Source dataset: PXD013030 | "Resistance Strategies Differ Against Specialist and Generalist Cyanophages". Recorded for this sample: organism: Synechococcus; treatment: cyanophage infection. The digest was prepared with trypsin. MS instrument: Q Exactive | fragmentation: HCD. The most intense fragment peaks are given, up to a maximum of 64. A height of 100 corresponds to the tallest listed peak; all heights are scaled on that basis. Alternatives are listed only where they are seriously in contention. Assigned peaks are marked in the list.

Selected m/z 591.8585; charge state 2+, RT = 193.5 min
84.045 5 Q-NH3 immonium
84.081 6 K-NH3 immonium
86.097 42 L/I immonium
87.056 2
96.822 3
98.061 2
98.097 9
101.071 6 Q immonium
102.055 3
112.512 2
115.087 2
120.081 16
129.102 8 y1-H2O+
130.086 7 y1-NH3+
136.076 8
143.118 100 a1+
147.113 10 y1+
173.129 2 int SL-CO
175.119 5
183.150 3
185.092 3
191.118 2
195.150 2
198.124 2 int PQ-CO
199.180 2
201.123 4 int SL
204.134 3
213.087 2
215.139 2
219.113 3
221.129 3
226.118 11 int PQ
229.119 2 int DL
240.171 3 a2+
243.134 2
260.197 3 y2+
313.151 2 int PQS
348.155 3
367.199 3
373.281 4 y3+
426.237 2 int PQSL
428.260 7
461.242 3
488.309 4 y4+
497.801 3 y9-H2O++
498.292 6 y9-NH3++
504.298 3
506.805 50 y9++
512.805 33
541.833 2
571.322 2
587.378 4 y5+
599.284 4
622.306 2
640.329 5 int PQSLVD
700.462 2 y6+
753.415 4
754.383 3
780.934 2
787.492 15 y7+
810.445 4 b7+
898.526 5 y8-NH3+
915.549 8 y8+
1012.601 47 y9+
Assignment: [Carbamidomethyl]-IPQSLVDLLK, probable
Modified residues: carbamidomethylation on the N-terminus | Formula: C54H95N13O16 | Error: +0.4 ppm | Explained intensity: 71% | Backbone bonds with an ion: 9 of 9 | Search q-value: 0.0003 | Residues the ladder does not order: none